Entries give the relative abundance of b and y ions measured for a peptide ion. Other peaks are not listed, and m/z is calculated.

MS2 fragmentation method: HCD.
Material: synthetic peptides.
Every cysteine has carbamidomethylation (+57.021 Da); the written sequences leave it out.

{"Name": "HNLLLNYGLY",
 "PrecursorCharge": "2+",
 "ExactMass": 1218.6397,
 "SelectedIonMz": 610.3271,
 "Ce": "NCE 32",
 "peak_mz": [182.081, 252.109, 295.165, 296.184, 352.187, 353.206, 365.193, 434.737, 463.248, 478.277, 515.250, 591.361, 629.293, 705.404, 868.468, 925.489, 1038.573],
 "i": [0.860, 0.190, 0.280, 0.080, 0.020, 0.070, 0.270, 0.090, 0.030, 0.490, 0.050, 0.360, 0.030, 0.980, 0.140, 1.000, 0.170],
 "ion": ["y1", "b2", "y2", "b5++", "y3", "b6++", "b3", "b7++", "b8++", "b4", "y4", "b5", "y5", "b6", "b7", "b8", "b9"]}

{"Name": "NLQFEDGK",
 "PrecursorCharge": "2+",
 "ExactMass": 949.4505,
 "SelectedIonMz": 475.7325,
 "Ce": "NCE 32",
 "peak_mz": [147.113, 204.134, 228.134, 319.161, 356.193, 362.169, 418.711, 448.204, 595.272, 723.331, 836.415],
 "i": [0.110, 0.790, 0.390, 0.530, 0.200, 0.020, 0.020, 0.330, 1.000, 0.700, 0.120],
 "ion": ["y1", "y2", "b2", "y3", "b3", "y6++", "y7++", "y4", "y5", "y6", "y7"]}

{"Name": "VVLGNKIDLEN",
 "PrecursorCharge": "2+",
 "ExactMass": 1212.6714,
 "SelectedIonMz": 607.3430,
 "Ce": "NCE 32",
 "peak_mz": [133.061, 199.144, 262.103, 312.228, 483.293, 611.388, 724.472, 731.393, 839.499, 845.436, 902.458, 952.583, 1015.542, 1081.625, 1114.610],
 "i": [0.290, 1.000, 0.050, 0.050, 0.030, 0.040, 0.090, 0.070, 0.210, 0.070, 0.320, 0.110, 0.550, 0.050, 0.050],
 "ion": ["y1", "b2", "y2", "b3", "b5", "b6", "b7", "y6", "b8", "y7", "y8", "b9", "y9", "b10", "y10"]}

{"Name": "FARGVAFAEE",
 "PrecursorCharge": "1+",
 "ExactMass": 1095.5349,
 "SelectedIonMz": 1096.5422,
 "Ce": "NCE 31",
 "peak_mz": [219.113, 375.214, 531.304, 602.341, 722.336, 749.409, 820.446, 878.437, 949.474],
 "i": [0.190, 0.780, 0.120, 0.230, 0.110, 0.170, 0.160, 0.150, 1.000],
 "ion": ["b2", "b3", "b5", "b6", "y7", "b7", "b8", "y8", "y9"]}

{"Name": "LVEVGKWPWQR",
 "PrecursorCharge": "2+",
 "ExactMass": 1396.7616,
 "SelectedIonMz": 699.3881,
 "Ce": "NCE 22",
 "peak_mz": [175.119, 213.160, 342.202, 441.271, 479.256, 489.257, 498.292, 528.791, 586.310, 593.312, 626.387, 642.846, 772.389, 812.466, 900.484, 957.505, 1056.574, 1185.616, 1223.657],
 "i": [0.220, 0.290, 0.610, 0.300, 0.090, 0.070, 0.160, 0.390, 0.880, 0.900, 0.340, 0.160, 1.000, 0.540, 0.130, 0.650, 0.200, 0.150, 0.130],
 "ion": ["y1", "b2", "b3", "b4", "y7++", "y3", "b5", "y8++", "y4", "y9++", "b6", "y10++", "y5", "b7", "y6", "y7", "y8", "y9", "b10"]}

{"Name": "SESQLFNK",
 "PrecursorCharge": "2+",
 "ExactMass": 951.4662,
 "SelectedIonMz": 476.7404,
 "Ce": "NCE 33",
 "peak_mz": [147.113, 217.082, 261.156, 304.114, 408.224, 432.173, 521.308, 545.257, 649.367, 736.399, 865.441],
 "i": [0.390, 0.890, 1.000, 0.060, 0.790, 0.030, 0.590, 0.030, 0.120, 0.970, 0.050],
 "ion": ["y1", "b2", "y2", "b3", "y3", "b4", "y4", "b5", "y5", "y6", "y7"]}

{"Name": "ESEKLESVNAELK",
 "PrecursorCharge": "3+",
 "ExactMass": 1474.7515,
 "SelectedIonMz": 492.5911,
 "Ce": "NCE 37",
 "peak_mz": [147.113, 217.082, 260.197, 389.239, 460.277, 474.219, 574.320, 587.304, 673.388, 760.420, 803.378, 889.463, 1002.547],
 "i": [0.410, 0.060, 0.760, 0.160, 0.370, 0.060, 1.000, 0.060, 0.100, 0.190, 0.040, 0.090, 0.070],
 "ion": ["y1", "b2", "y2", "y3", "y4", "b4", "y5", "b5", "y6", "y7", "b7", "y8", "y9"]}

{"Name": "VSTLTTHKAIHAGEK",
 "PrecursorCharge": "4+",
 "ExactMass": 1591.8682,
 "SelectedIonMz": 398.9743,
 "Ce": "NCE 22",
 "peak_mz": [147.113, 187.108, 271.140, 333.177, 398.219, 404.214, 427.248, 435.914, 469.597, 470.267, 495.778, 498.607, 541.273, 546.301, 596.825, 653.367, 654.357, 703.891, 725.394],
 "i": [0.020, 0.090, 0.020, 0.010, 0.050, 0.040, 0.020, 0.120, 0.500, 0.120, 0.060, 1.000, 0.030, 0.070, 0.360, 0.280, 0.080, 0.020, 0.020],
 "ion": ["y1", "b2", "y5++", "y3", "y11+++", "y4", "y8++", "y12+++", "y13+++", "b9++", "y9++", "y14+++", "y5", "y10++", "y11++", "y12++", "y6", "y13++", "y7"]}

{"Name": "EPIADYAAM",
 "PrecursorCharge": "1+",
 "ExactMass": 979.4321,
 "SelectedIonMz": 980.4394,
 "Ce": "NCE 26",
 "peak_mz": [221.095, 340.187, 411.224, 455.196, 526.251, 641.260, 689.314, 760.351, 831.388],
 "i": [0.053, 0.105, 0.175, 0.105, 0.333, 0.105, 0.597, 1.000, 0.825],
 "ion": ["y2", "b3", "b4", "y4", "b5", "y6", "b6", "b7", "b8"]}

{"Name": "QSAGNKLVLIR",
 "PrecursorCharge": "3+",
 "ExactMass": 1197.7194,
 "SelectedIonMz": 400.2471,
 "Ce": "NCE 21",
 "peak_mz": [175.119, 201.147, 216.098, 250.681, 287.135, 288.203, 307.223, 350.193, 371.271, 401.287, 428.292, 456.803, 492.322, 500.355, 535.838, 586.294, 613.440, 699.378, 741.535],
 "i": [0.090, 0.070, 0.040, 0.060, 0.020, 0.230, 0.050, 0.010, 0.040, 1.000, 0.030, 0.250, 0.360, 0.880, 0.260, 0.030, 0.230, 0.010, 0.010],
 "ion": ["y1", "y3++", "b2", "y4++", "b3", "y2", "y5++", "b7++", "y6++", "y3", "y7++", "y8++", "y9++", "y4", "y10++", "b6", "y5", "b7", "y6"]}

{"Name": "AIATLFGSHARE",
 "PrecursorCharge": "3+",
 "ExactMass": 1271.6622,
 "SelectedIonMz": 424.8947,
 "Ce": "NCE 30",
 "peak_mz": [185.128, 256.166, 256.632, 300.148, 304.162, 328.659, 375.199, 402.193, 458.735, 509.259, 512.258, 544.778, 599.290, 656.311, 803.379, 916.464, 1017.511],
 "i": [0.400, 0.040, 0.040, 0.040, 0.040, 0.160, 0.110, 0.570, 0.370, 0.210, 0.160, 0.290, 0.180, 1.000, 0.980, 0.220, 0.010],
 "ion": ["b2", "b3", "y4++", "y5++", "y2", "y6++", "y3", "y7++", "y8++", "y9++", "y4", "y10++", "y5", "y6", "y7", "y8", "y9"]}